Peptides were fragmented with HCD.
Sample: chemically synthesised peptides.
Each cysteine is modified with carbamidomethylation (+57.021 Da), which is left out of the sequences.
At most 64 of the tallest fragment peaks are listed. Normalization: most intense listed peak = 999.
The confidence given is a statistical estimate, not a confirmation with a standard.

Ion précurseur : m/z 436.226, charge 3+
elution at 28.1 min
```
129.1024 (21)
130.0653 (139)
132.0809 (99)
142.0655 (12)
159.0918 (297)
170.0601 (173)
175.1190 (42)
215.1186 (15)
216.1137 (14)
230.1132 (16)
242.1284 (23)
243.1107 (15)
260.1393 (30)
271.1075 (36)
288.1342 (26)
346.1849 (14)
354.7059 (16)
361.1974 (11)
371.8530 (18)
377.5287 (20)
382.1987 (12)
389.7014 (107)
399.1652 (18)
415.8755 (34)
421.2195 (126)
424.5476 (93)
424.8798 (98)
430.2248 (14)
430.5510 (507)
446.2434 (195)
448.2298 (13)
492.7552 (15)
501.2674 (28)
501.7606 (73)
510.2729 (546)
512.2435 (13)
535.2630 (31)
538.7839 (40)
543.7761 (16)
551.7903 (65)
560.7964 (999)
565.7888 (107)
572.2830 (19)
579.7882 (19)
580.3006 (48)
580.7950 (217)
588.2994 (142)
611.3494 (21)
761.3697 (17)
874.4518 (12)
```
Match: WTQLSRSSWR
ID confidence: 99%
Not ruled out: n/a
Matched intensity: 68%
Bond coverage: 9 of 9
Order taken from the database: none
Fragment ions: 159.0918 is immonium W, 175.1190 is y1+, 230.1132 is internal TQ, 260.1393 is a2+, 288.1342 is b2+, 346.1849 is y5++, 361.1974 is y2+, 389.7014 is y6++, 399.1652 is b3-NH3+, 421.2195 is b7-H2O++, 430.2248 is b7++, 430.5510 is parent-NH3+++, 446.2434 is y7++, 448.2298 is y3+, 501.2674 is y8-H2O++, 501.7606 is y8-NH3++, 510.2729 is y8++, 535.2630 is y4+, 551.7903 is y9-H2O++, 560.7964 is y9++, 761.3697 is y6-NH3+, 874.4518 is y7-NH3+